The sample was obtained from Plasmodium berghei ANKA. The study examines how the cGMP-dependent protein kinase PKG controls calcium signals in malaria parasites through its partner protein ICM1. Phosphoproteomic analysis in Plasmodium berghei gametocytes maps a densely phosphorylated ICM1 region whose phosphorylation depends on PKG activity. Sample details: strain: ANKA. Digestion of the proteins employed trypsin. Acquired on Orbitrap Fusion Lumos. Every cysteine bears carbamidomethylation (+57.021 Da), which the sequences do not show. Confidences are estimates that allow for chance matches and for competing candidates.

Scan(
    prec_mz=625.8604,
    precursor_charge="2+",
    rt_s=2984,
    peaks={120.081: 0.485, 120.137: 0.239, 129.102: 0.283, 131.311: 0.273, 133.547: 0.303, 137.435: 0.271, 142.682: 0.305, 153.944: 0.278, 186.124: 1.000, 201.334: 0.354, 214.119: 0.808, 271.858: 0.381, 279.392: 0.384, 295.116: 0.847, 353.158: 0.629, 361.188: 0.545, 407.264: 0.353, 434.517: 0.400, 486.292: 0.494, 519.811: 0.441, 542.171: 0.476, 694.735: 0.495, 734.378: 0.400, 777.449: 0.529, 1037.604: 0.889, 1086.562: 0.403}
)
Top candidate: NVFIYKPEIK
Est. probability: 90%
Other candidates: none in contention
Modified residues: none | Monoisotopic mass: 1249.7071 Da | Error: -0.6 ppm | Intensity explained: 41% | Bonds covered: 4 of 9 | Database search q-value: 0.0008 | Protein match: P-loop containing nucleoside triphosphate hydrolase, putative (PBANKA_0404300, A0A509AFP8) | Location: 258-267 | Taxon: Plasmodium berghei | Residues the ladder does not order: N1-V2, Y5-K6, P7-K10
Peak assignments: 486.292 (y4); 777.449 (y6); 1037.604 (y8); 214.119 (b2); 361.188 (b3); 129.102 (y1-18); 186.124 (a2); 120.081 (immonium F)